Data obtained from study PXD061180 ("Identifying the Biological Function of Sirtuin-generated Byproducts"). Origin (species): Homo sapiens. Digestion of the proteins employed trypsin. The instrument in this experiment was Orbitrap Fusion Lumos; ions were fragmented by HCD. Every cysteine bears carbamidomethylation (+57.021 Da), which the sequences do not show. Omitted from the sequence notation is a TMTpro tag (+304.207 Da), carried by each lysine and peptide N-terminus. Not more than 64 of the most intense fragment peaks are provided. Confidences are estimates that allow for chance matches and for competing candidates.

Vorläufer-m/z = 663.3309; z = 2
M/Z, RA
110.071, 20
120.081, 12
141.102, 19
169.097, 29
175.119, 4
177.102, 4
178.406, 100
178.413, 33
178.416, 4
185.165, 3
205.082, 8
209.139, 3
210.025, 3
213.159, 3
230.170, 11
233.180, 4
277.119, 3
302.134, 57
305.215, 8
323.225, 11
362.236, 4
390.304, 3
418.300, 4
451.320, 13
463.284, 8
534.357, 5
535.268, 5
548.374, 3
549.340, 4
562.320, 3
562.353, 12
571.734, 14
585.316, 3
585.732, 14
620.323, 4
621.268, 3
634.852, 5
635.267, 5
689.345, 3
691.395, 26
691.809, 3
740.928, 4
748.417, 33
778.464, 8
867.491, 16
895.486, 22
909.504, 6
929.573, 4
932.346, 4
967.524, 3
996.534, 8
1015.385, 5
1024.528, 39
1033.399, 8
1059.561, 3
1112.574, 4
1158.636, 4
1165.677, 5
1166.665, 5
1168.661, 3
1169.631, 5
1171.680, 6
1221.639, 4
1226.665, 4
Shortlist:
1. GTVEGFEPAD | almost certain, 99%
PTMs: only the fixed ones; Calculated mass: 1324.6472 Da; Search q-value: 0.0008; Protein: Signal recognition particle 14 kDa protein (SRP14, P37108); Residues: 44-53; Protein's organism: Homo sapiens; Precursor neutral mass: 1324.647 Da; Stretches of unproven order: A9-D10
Fragment ions:
| m/z | ion |
|---|---|
| 302.13 | y3 |
| 1024.53 | b7 |
| 748.42 | b5 |
| 691.40 | b4 |
| 895.49 | b6 |
| 867.49 | a6 |
| 120.08 | imm F |
| 562.35 | b3 |
| 205.08 | y2 |
| 463.28 | b2 |
| 996.53 | a7 |
| 305.22 | intact tag |
| 534.36 | a3 |
| 635.27 | y6 |
| 362.24 | b1 |